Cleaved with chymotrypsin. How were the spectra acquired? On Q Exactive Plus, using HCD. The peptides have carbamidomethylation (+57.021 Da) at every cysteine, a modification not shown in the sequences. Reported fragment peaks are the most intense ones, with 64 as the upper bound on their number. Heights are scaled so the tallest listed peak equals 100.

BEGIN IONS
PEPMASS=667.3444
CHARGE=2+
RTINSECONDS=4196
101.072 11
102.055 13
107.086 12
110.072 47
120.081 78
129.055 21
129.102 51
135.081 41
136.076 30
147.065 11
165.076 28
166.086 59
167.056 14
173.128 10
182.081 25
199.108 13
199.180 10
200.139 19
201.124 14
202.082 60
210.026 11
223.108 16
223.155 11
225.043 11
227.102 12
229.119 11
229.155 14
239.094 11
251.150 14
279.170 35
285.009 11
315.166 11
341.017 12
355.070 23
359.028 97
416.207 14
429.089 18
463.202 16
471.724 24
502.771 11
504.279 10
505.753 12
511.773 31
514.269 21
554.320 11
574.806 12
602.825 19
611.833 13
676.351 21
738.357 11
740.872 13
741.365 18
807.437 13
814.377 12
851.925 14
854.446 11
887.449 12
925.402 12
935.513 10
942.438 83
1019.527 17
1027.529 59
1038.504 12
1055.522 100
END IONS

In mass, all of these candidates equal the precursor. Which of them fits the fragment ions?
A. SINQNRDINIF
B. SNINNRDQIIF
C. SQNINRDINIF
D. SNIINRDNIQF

B. Series b and y, matched ions: 6 for A, 9 for B, 4 for C and 4 for D.

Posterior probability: 0.99
Peaks accounted for: 166.086: y1, 279.170: y2, 1019.527: y8, 202.082: b2, 315.166: b3, 814.377: b7, 942.438: b8, 471.724: b8(2+), 1055.522: b9, 1038.504: b9-NH3, 1027.529: a9, 101.072: immonium Q, 120.081: immonium F